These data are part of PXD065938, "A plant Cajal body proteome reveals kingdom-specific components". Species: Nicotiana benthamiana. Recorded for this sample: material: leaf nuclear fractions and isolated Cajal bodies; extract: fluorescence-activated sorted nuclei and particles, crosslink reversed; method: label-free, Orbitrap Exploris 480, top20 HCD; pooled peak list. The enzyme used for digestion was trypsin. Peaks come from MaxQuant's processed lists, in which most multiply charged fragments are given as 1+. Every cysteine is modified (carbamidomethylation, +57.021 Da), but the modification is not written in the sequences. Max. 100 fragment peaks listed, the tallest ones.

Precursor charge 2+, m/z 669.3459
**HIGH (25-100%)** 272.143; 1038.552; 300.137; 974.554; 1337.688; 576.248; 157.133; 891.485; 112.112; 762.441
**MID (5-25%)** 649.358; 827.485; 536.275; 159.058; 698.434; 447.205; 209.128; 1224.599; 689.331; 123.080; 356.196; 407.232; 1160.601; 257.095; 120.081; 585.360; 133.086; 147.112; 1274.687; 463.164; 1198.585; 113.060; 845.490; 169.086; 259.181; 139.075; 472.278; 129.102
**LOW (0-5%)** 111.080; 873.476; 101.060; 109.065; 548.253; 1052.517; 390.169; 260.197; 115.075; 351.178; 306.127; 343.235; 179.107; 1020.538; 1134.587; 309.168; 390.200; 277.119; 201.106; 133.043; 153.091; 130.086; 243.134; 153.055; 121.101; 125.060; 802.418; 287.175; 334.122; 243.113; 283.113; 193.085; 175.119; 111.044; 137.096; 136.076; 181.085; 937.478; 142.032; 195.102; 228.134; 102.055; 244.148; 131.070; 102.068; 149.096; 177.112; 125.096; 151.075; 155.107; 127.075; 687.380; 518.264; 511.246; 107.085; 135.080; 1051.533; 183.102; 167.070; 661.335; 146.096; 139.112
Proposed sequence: [Delta:H(2)C(2)]-ICFELLEM[Oxidation]LK
Confidence in the match: highly likely
PTMs: an acetaldehyde adduct on the N-terminus and oxidation on M8
Matched intensity: 69%
Bonds covered: 9 of 9
Neutral mass: 1336.677 Da
Order not fixed by the main ion series: none
What each peak is:
m/z 102.055: imm E
m/z 112.112: a1
m/z 120.081: imm F
m/z 129.102: y1-H2O
m/z 130.086: y1-NH3
m/z 133.043: imm C(cam)
m/z 147.112: y1
m/z 243.134: int(EL)
m/z 260.197: y2
m/z 272.143: a2
m/z 277.119: int(FE)
m/z 300.137: b2
m/z 343.235: y3-CH4SO
m/z 390.169: int(LEM[Oxidation])
m/z 390.200: int(FEL)
m/z 407.232: y3
m/z 447.205: b3
m/z 472.278: y4-CH4SO
m/z 518.264: y4-H2O
m/z 536.275: y4
m/z 548.253: a4
m/z 576.248: b4
m/z 585.360: y5-CH4SO
m/z 649.358: y5
m/z 661.335: a5
m/z 689.331: b5
m/z 762.441: y6
m/z 802.418: b6
m/z 827.485: y7-CH4SO
m/z 873.476: y7-H2O
m/z 891.485: y7
m/z 974.554: y8-CH4SO
m/z 1020.538: y8-H2O
m/z 1038.552: y8
m/z 1134.587: y9-CH4SO
m/z 1198.585: y9
m/z 1337.688: precursor